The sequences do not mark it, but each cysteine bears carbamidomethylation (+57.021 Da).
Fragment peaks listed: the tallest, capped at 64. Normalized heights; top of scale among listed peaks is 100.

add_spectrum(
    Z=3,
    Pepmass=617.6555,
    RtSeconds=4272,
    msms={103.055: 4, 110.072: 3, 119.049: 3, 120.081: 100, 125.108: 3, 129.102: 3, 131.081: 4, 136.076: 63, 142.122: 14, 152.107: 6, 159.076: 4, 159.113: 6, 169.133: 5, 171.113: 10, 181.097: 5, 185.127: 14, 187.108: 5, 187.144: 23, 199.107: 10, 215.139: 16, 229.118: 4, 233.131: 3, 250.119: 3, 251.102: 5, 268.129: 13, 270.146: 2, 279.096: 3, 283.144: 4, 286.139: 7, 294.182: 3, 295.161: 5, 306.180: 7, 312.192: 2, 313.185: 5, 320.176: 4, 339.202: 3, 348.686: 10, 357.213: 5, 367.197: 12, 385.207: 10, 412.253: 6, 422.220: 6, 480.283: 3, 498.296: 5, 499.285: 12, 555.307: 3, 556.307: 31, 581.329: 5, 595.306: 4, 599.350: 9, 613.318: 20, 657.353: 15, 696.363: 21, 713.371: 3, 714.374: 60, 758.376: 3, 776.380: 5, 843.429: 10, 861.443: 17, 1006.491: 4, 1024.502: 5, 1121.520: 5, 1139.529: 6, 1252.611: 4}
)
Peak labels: [(120.081, "immonium F"), (131.081, "GT-CO internal"), (136.076, "immonium Y"), (159.076, "GT internal"), (159.113, "SV-CO internal"), (171.113, "TP-CO internal"), (181.097, "TP-H2O internal"), (185.127, "y1"), (187.108, "SV internal"), (187.144, "a2"), (199.107, "TP internal"), (215.139, "b2"), (229.118, "LD internal"), (251.102, "DY-CO internal"), (268.129, "PTS-H2O internal"), (270.146, "y5-NH3(2+)"), (279.096, "DY internal"), (286.139, "PTS internal"), (294.182, "b3-H2O"), (312.192, "b3"), (313.185, "y2"), (320.176, "y6-H2O(2+)"), (348.686, "y7-H2O(2+)"), (385.207, "PTSV internal"), (412.253, "y3"), (422.220, "y8-H2O(2+)"), (499.285, "y4"), (556.307, "y5"), (581.329, "b6-H2O"), (613.318, "PTSVLD internal"), (657.353, "y6"), (696.363, "y7-H2O"), (714.374, "y7"), (843.429, "y8-H2O"), (861.443, "y8"), (1006.491, "y9-H2O"), (1024.502, "y9"), (1121.520, "y10-H2O"), (1139.529, "y10"), (1252.611, "y11")]
Peptide: LTPTSVLDYFGTGSVQR(+10) [almost certain]
Precursor mass error: -0.1 ppm
Intensity explained: 82%
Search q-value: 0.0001
From protein: Replication factor C subunit 1 (RFC1, P35251)
Position in protein: 160-176
Neutral mass: 1849.945 Da
Order not fixed by the main ion series: L1-T2, T4-V6

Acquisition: The sample derives from Homo sapiens. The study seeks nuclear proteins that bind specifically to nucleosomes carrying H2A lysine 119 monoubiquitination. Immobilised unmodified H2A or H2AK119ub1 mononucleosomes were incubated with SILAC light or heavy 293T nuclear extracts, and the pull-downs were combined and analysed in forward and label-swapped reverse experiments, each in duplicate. Recorded for this sample: strain: HEK293T; material: nuclear extract pull-down; extract: mononucleosome pull-down, in-gel digest; bait: H2AK119ub1 mononucleosome and unmodified H2A mononucleosome mixed. Proteins were cut into peptides with trypsin. Instrument: Q Exactive; fragmentation: HCD.